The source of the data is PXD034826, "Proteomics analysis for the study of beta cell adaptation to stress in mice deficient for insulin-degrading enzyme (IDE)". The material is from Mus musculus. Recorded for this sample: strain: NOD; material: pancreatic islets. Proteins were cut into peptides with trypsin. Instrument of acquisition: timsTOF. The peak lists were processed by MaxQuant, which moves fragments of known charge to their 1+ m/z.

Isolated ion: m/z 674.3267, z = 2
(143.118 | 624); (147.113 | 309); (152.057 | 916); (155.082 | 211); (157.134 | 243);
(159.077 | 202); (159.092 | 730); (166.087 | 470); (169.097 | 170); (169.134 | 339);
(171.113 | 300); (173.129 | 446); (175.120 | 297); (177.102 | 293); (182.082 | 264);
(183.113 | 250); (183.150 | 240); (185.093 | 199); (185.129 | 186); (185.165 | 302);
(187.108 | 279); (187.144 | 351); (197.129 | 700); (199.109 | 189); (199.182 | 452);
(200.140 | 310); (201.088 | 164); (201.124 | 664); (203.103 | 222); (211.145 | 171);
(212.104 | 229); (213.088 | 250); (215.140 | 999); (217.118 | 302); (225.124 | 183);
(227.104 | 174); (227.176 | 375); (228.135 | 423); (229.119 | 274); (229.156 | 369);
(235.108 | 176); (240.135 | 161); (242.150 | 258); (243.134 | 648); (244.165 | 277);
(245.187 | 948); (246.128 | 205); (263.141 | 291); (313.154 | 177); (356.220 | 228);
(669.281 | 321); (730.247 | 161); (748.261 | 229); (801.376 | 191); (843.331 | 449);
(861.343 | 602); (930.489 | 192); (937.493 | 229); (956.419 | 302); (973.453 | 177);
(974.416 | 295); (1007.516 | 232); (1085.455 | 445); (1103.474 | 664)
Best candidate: GAGTDEGC[Carbamidomethyl]LIEIL
How sure: 85%
Could also be: none of these [15%]
Mods: carbamidomethylation on C8; Molecular formula: C56H94N14O22S; Precursor mass error: +0.0 ppm; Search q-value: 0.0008; Protein match: Annexin A4 (Anxa4, P97429); Protein positions: 101-113; Specificity: one end was not made by the enzyme
Annotation: {"y2-H2O": 227.176, "y2": 245.187, "y3-H2O": 356.220, "b8-H2O": 730.247, "b8": 748.261, "b9-H2O": 843.331, "b9": 861.343, "b10-H2O": 956.419, "b10": 974.416, "b11-H2O": 1085.455, "b11": 1103.474}